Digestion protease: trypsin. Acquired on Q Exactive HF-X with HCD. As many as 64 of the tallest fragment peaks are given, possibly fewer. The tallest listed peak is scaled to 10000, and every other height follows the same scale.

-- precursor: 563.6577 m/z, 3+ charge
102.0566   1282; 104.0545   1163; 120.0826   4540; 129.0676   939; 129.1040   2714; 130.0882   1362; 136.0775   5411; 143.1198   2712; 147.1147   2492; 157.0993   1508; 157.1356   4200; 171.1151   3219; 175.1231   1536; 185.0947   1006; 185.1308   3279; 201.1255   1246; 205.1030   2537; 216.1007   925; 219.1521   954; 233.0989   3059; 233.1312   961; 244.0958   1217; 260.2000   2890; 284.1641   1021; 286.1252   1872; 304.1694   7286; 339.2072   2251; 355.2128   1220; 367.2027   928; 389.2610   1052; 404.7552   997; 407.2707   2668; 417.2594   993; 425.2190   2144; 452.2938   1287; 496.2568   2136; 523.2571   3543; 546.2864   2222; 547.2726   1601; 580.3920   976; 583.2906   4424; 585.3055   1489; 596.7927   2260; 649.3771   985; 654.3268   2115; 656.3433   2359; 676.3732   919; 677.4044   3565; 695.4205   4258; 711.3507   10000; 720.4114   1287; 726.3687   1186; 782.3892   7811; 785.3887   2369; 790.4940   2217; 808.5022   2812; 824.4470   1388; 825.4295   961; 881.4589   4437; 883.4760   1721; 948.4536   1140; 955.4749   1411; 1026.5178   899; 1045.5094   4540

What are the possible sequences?
EVKPQLIVAGASAYSR, near certain, 99%

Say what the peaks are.
711.3507 → y7
782.3892 → y8
136.0775 → Y immonium
881.4589 → y9
583.2906 → y5
695.4205 → b6
677.4044 → b6-H2O
808.5022 → b7
339.2072 → b3-H2O
790.4940 → b7-H2O
425.2190 → y3
496.2568 → y4
654.3268 → y6
175.1231 → y1
452.2938 → internal PQLI
102.0566 → a1
201.1255 → a2
404.7552 → b7++
216.1007 → internal GAS

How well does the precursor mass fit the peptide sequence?
A theoretical m/z of 563.6492 puts the error at +15.1 ppm.

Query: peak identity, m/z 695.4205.
m/z 695.4205 = b6; the first 6 residues (EVKPQL), charge 1+.